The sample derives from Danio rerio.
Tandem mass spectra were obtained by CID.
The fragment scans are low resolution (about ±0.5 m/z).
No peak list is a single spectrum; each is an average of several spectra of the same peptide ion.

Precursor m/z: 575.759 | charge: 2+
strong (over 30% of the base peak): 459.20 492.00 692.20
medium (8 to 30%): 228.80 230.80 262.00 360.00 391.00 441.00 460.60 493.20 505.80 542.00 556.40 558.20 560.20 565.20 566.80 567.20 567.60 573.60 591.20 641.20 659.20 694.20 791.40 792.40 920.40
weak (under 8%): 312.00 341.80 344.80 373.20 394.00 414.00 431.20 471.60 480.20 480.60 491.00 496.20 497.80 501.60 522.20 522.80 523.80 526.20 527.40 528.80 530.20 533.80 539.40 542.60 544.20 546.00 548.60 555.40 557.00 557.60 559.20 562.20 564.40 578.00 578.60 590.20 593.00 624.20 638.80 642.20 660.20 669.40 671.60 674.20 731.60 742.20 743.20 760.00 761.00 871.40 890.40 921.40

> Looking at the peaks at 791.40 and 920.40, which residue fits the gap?
The gap amounts to 129.00; the matching residue is glutamate (E) at residue mass 129.04.

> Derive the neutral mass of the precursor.
That works out to 1149.503 Da: (m/z − 1.00728) × 2.

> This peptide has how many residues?
Residues: 10.

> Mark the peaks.
m/z 262.00: y2
m/z 391.00: y3
m/z 492.00: y4
m/z 591.20: y5
m/z 692.20: y6
m/z 791.40: y7
m/z 920.40: y8
m/z 460.60: y8^2+
m/z 230.80: b2
m/z 360.00: b3
m/z 459.20: b4
m/z 560.20: b5
m/z 659.20: b6
m/z 674.20: y6-18
m/z 441.00: b4-18
m/z 542.00: b5-18
m/z 641.20: b6-18
m/z 742.20: b7-18
m/z 566.80: parent-18^2+
m/z 642.20: b6-18 iso1
m/z 660.20: b6 iso1
m/z 743.20: b7-18 iso1
m/z 792.40: y7 iso1
m/z 921.40: y8 iso1

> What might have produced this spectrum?
1) DDEVTVTEDK, 0.99

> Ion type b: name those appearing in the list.
b2, b3, b4, b5 and b6.

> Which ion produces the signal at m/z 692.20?
Peak at m/z 692.20, assigned y6: the last 6 residues (TVTEDK), charge 1+.